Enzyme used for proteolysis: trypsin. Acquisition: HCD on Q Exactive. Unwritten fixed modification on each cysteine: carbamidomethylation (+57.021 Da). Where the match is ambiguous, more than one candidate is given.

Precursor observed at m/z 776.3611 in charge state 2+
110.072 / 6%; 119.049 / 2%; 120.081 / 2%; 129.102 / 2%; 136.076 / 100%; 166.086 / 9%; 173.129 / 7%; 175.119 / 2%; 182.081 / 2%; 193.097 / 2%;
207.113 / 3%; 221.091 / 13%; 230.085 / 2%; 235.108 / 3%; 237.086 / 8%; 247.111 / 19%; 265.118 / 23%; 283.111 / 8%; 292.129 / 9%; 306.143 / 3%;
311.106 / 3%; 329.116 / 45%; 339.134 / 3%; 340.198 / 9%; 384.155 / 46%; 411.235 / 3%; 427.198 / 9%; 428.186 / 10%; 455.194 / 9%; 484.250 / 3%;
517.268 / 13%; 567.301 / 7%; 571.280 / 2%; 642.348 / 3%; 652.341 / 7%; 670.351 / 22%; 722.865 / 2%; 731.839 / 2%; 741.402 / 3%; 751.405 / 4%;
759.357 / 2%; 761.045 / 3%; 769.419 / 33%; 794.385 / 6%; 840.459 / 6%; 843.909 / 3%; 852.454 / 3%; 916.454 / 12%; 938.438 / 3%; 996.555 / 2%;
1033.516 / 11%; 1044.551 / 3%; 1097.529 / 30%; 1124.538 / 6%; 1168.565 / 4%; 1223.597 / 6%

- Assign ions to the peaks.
  182.081: y_1, 329.116: y_2, 428.186: y_3, 1097.529: y_9, 1168.565: y_10, 221.091: b_2, 384.155: b_3, 455.194: b_4, 794.385: b_6, 938.438: b_8, 1124.538: b_10, 1223.597: b_11, 265.118: y_2-64, 311.106: y_2-18, 193.097: a_2, 427.198: a_4, 207.113: int. YA-28, 235.108: int. YA, 247.111: int. VM[Oxidation], 292.129: int. GYA, 340.198: int. PK[GG], 411.235: int. APK[GG], 484.250: int. PK[GG]GS, 571.280: int. PK[GG]GSS, 670.351: int. PK[GG]GSSV, 136.076: imm(Y)

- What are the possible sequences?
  {"YGYAPK[GG]GSSVVM[Oxidation]Y": 0.99}

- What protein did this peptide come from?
  Sphingosine-1-phosphate lyase 1 (Sgpl1, Q8R0X7), residues 354 to 366.

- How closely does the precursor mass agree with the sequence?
  The computed m/z is 776.3610; the error is therefore +0.1 ppm.

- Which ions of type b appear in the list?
  b2, b3, b4, b6, b8, b10 and b11.